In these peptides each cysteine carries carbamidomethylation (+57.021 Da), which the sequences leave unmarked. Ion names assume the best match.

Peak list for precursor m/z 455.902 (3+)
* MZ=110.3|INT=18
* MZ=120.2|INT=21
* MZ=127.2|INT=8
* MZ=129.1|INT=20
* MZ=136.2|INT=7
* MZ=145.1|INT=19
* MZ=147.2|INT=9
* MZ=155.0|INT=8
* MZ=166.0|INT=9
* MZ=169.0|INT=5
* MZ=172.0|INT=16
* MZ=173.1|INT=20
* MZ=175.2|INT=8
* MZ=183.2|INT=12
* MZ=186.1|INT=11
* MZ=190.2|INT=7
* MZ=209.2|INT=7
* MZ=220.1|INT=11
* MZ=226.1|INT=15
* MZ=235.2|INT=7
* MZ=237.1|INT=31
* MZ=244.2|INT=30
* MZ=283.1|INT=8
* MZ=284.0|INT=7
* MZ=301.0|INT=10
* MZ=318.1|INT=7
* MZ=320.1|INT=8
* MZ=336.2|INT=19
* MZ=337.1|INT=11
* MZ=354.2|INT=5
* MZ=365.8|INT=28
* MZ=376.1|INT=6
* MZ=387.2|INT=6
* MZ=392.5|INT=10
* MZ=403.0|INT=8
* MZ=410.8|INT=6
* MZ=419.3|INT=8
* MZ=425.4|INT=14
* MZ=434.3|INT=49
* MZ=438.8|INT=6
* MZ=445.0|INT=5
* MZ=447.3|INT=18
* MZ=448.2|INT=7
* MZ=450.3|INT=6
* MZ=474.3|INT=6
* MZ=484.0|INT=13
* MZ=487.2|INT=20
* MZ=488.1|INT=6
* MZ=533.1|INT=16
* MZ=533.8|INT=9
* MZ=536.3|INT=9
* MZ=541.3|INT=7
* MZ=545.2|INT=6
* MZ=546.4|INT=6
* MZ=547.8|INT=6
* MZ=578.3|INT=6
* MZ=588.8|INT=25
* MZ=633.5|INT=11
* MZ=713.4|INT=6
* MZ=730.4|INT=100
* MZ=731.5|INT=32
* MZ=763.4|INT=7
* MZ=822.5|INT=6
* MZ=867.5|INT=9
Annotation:
147.2 → y_1 +K
244.2 → y_2 +P
633.5 → y_5 +NFQ
730.4 → y_6 +P
365.8 → y_6++
867.5 → y_7 +H
434.3 → y_7++
484.0 → y_8++ +V
173.1 → b_2 +DG
301.0 → b_3 +Q
129.1 → y_1-H2O
226.1 → y_2-H2O
354.2 → y_3-H2O
283.1 → b_3-H2O
145.1 → a_2
110.3 → H immonium
120.2 → F immonium
731.5 → y_6 isotope
Putative IDs:
1. DGQVVHPNFQPK - 0.99
Modifications: none | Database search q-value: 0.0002 | Stretches of unproven order: D1-G2, N8-Q10

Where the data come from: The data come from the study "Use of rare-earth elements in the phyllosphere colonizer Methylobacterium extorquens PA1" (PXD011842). This sample is of Methylorubrum extorquens PA1 origin. Conditions of this sample: strain: PA1; material: bacterial cells; setting: in planta (Arabidopsis thaliana phyllosphere). Digestion: trypsin. MS instrument: Orbitrap Fusion | fragmentation: HCD. MS2 resolution: low (0.5 m/z tolerance).